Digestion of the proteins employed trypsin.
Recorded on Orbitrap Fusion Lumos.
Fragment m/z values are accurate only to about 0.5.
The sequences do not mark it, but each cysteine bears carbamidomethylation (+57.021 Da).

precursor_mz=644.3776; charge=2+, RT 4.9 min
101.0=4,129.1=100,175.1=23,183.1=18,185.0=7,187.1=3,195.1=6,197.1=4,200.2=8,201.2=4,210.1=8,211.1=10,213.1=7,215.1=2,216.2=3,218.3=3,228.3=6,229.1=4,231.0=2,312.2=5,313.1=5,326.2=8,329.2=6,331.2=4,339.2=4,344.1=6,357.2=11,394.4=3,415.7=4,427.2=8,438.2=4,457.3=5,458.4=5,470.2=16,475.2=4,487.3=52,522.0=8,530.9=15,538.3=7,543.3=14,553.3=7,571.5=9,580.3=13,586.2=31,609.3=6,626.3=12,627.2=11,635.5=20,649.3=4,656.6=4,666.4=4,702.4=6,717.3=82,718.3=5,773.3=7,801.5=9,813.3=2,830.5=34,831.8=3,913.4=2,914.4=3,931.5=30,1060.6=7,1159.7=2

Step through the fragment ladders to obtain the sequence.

Since the precursor at m/z 644.3776 has charge 2+, its neutral mass is 1286.741 Da.

Series: y; read from: C-terminus; start: water plus a proton (19.018):
y1 175.1: +156.1 = R
y? 487.3: +312.2 = possibly R + R
y? 586.2: +98.9 = V
y? 717.3: +131.1 = M
y? 830.5: +113.2 = L/I
y? 931.5: +101.0 = T
y? 1060.6: +129.1 = E
y? 1159.7: +99.1 = V
From the last y ion to the intact peptide (MH+): 128.0 = K/Q

b fragments, read from the N-terminus, starting with one proton (1.007):
b? 357.2: +356.2 = residues not identified by this step
b? 702.4: +345.2 = residues not identified by this step
b? 801.5: +99.1 = V

These singly charged ions give only part of the sequence: (K/Q)VETLMV{312.2}R. L = Leu or Ile.

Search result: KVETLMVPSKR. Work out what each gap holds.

312.2 Da is PSK, whose residues add up to 312.180.
Its calculated mass is 1286.738 Da, and the precursor gives 1286.741.

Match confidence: 99%
Annotated peaks:
717.3,y6
487.3,y4
830.5,y7
586.2,y5
931.5,y8
175.1,y1
635.5,parent-H2O^2
470.2,y4-NH3
530.9,y9^2
543.3,a5
580.3,y10^2
357.2,b3
211.1,b2-NH3
571.5,y10-H2O^2 or b5
801.5,b7
522.0,y9-H2O^2
200.2,a2
210.1,b2-H2O
553.3,b5-H2O
1060.6,y9
702.4,b6
329.2,a3
718.3,y6 M+1
339.2,b3-H2O
101.0,a1
914.4,y8-NH3
1159.7,y10
913.4,y8-H2O